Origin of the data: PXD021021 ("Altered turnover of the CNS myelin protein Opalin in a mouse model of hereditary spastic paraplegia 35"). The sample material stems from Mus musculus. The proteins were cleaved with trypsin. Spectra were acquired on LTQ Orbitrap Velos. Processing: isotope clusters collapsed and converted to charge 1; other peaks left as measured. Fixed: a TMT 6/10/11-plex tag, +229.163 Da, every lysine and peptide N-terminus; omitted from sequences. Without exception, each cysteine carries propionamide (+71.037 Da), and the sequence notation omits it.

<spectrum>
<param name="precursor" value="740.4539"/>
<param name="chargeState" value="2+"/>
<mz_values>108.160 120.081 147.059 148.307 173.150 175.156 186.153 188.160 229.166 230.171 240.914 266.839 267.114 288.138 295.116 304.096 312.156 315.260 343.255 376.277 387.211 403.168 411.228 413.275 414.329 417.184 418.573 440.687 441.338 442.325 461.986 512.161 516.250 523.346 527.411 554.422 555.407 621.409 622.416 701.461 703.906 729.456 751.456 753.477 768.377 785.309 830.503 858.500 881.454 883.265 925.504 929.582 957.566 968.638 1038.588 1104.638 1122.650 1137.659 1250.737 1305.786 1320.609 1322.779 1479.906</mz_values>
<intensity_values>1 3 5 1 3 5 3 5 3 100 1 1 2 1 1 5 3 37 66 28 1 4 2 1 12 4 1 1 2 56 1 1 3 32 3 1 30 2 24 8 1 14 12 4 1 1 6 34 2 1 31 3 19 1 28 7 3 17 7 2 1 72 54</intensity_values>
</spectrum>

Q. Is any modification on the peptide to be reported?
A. The answer is no.

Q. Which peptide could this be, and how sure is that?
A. {"LVLCEVFK": 0.99}

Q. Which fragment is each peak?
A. 376.277 is y1, 523.346 is y2, 622.416 is y3, 751.456 is y4, 925.504 is y5, 1038.588 is y6, 1137.659 is y7, 343.255 is b1, 442.325 is b2, 555.407 is b3, 729.456 is b4, 858.500 is b5, 957.566 is b6, 1104.638 is b7, 315.260 is a1, 414.329 is a2, 527.411 is a3, 701.461 is a4, 830.503 is a5, 1479.906 is prec, 288.138 is LC internal, 304.096 is CE internal, 387.211 is VLC internal, 403.168 is CEV internal, 417.184 is LCE internal, 516.250 is VLCE internal, 120.081 is imm F, 230.171 is intact tag

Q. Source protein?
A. Glutamine synthetase (Glul, P15105), residues 96 to 103 (not unique: other genes encoding it, 2).

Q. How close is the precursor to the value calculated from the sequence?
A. By calculation the m/z is 740.4541, which means an error of -0.3 ppm.